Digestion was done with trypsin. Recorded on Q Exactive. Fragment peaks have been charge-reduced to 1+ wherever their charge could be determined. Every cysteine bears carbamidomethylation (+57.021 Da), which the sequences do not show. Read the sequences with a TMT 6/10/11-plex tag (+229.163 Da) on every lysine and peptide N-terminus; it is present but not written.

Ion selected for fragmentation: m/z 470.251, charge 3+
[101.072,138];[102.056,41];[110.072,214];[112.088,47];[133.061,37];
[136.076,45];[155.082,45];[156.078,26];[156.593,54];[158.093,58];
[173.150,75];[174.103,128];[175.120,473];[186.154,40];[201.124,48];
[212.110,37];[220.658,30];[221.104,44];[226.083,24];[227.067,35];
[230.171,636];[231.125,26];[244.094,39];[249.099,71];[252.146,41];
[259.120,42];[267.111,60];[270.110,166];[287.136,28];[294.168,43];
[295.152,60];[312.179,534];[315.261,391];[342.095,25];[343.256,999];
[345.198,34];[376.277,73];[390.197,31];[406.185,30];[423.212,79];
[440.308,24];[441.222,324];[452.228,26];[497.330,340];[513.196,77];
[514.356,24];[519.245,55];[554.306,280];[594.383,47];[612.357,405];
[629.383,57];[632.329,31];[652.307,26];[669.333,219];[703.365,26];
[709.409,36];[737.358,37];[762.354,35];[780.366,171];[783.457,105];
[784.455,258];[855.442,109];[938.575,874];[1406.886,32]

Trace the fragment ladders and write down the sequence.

The neutral mass calculated from the precursor m/z 470.251 and charge 3+ is 1407.731 Da.

Reading from the C-terminal end, the y series starts at water plus a proton (19.018):
y1 175.120: +156.102 = R
y2 312.179: +137.059 = H
y3 441.222: +129.043 = E
y4 554.306: +113.084 = L/I
y5 669.333: +115.027 = D
Difference between MH+ and the last y ion: 739.41 = a stretch of undetermined residues

b ladder, starting at 1.007 for a proton, read from the N-terminus:
b1 343.256: +342.249 = L/I with the terminal +229.16
b2 440.308: +97.052 = P
b3 497.330: +57.022 = G
b4 612.357: +115.027 = D
b6 855.442: +243.085 = a gap consistent with D + Q, or E + N, or G + W

From b 612.357, y 669.333 and the neutral mass: 128.06 = Q

matched_peptide = IPGDQDIEHR; calculated_mass = 1407.731 Da. These steps cannot tell L from I.

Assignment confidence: 0.99
Fragment ions: 101.072 (immonium Q), 102.056 (immonium E), 110.072 (immonium H), 112.088 (immonium R-NH3), 155.082 (internal PG), 156.593 (y2^2), 158.093 (y1-NH3), 175.120 (y1), 212.110 (y3-H2O^2), 230.171 (tag ion), 244.094 (internal DQ), 249.099 (internal EH-H2O), 267.111 (internal EH), 270.110 (internal PGD), 294.168 (y2-H2O), 295.152 (y2-NH3), 312.179 (y2), 315.261 (a1), 343.256 (b1), 390.197 (y6-H2O^2), 423.212 (y3-H2O), 440.308 (b2), 441.222 (y3), 497.330 (b3), 513.196 (internal PGDQD), 554.306 (y4), 612.357 (b4), 652.307 (y5-NH3), 669.333 (y5), 780.366 (y6-NH3), 855.442 (b6)